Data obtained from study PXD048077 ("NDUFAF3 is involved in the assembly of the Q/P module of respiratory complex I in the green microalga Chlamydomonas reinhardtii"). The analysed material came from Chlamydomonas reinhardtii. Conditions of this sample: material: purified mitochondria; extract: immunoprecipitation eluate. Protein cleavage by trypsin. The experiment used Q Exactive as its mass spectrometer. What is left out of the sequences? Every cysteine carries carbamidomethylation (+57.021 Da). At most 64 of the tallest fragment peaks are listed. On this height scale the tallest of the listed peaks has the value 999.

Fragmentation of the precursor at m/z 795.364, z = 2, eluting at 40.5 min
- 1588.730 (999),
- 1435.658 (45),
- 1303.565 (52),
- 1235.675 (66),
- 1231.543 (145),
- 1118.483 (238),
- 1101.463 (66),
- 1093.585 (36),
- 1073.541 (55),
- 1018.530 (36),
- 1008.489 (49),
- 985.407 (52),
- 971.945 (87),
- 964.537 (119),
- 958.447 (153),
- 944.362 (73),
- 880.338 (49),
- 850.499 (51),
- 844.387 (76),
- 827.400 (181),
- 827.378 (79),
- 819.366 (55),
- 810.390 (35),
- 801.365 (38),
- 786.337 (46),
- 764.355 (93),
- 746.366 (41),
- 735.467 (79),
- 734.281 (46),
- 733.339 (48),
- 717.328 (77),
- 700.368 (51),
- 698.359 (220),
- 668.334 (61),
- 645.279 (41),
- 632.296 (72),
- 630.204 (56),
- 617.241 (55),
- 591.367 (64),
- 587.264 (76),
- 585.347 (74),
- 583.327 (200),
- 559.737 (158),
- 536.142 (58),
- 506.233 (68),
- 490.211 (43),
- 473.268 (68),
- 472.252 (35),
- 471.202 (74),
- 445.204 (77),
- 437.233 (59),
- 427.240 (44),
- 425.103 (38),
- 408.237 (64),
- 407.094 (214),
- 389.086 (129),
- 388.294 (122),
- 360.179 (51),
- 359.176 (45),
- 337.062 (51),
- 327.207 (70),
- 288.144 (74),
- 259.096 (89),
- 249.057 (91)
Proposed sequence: GVMALCMEDGTLHR
Confidence: confident, 99%
Runners-up: none found
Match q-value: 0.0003
Observed mass: 1588.713 Da
Residues whose order the peaks leave open: G1-V2, M3-A4, G10-R14
Peaks accounted for:
- 1588.730 (999) = ?,
- 1435.658 (45) = ?,
- 1303.565 (52) = ?,
- 1235.675 (66) = ?,
- 1231.543 (145) = y10,
- 1118.483 (238) = y9,
- 1101.463 (66) = y9-NH3,
- 1093.585 (36) = ?,
- 1073.541 (55) = ?,
- 1018.530 (36) = ?,
- 1008.489 (49) = ?,
- 985.407 (52) = ?,
- 971.945 (87) = ?,
- 964.537 (119) = ?,
- 958.447 (153) = y8,
- 944.362 (73) = ?,
- 880.338 (49) = ?,
- 850.499 (51) = ?,
- 844.387 (76) = ?,
- 827.400 (181) = y7,
- 827.378 (79) = ?,
- 819.366 (55) = ?,
- 810.390 (35) = y7-NH3,
- 801.365 (38) = ?,
- 786.337 (46) = ?,
- 764.355 (93) = ?,
- 746.366 (41) = ?,
- 735.467 (79) = ?,
- 734.281 (46) = ?,
- 733.339 (48) = ?,
- 717.328 (77) = y12++,
- 700.368 (51) = ?,
- 698.359 (220) = y6,
- 668.334 (61) = ?,
- 645.279 (41) = ?,
- 632.296 (72) = b6,
- 630.204 (56) = ?,
- 617.241 (55) = ?,
- 591.367 (64) = ?,
- 587.264 (76) = ?,
- 585.347 (74) = ?,
- 583.327 (200) = y5,
- 559.737 (158) = y9++,
- 536.142 (58) = ?,
- 506.233 (68) = ?,
- 490.211 (43) = ?,
- 473.268 (68) = ?,
- 472.252 (35) = b5,
- 471.202 (74) = y8-NH3++,
- 445.204 (77) = ?,
- 437.233 (59) = ?,
- 427.240 (44) = ?,
- 425.103 (38) = ?,
- 408.237 (64) = y3-NH3,
- 407.094 (214) = ?,
- 389.086 (129) = ?,
- 388.294 (122) = ?,
- 360.179 (51) = ?,
- 359.176 (45) = b4,
- 337.062 (51) = ?,
- 327.207 (70) = ?,
- 288.144 (74) = ?,
- 259.096 (89) = ?,
- 249.057 (91) = ?